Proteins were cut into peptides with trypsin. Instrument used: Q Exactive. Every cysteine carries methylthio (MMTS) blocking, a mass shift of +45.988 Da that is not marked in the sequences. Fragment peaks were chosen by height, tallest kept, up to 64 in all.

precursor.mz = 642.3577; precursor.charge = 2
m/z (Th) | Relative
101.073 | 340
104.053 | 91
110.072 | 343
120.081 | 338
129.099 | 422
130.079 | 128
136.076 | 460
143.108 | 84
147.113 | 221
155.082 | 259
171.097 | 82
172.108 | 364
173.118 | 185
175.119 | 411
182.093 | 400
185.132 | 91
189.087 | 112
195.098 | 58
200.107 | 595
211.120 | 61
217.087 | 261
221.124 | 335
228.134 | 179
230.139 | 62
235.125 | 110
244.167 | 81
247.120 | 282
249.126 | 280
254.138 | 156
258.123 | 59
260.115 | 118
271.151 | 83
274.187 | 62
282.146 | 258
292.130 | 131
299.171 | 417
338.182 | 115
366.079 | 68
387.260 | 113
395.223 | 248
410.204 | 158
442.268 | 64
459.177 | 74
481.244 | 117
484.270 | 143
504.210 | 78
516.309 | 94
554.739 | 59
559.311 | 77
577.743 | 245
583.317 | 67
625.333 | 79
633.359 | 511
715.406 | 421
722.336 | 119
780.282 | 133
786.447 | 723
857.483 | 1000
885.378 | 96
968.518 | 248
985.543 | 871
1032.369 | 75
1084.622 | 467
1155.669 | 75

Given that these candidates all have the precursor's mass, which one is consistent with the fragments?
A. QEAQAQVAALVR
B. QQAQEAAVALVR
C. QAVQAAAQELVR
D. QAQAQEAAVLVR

Chosen: C (QAVQAAAQELVR). Matched b and y ions by option: 3 for A, 3 for B, 10 for C and 5 for D.

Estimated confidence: 99%
Annotation: 857.48 y8, 985.54 y9, 786.45 y7, 200.11 b2, 633.36 prec-H2O++, 1084.62 y10, 715.41 y6, 299.17 b3, 175.12 y1, 182.09 b2-H2O, 172.11 a2, 282.15 b3-NH3, 968.52 y9-NH3, 228.13 int. VQ, 410.20 b4-NH3, 484.27 y9-H2O++, 481.24 b5-NH3, 516.31 y4, 274.19 y2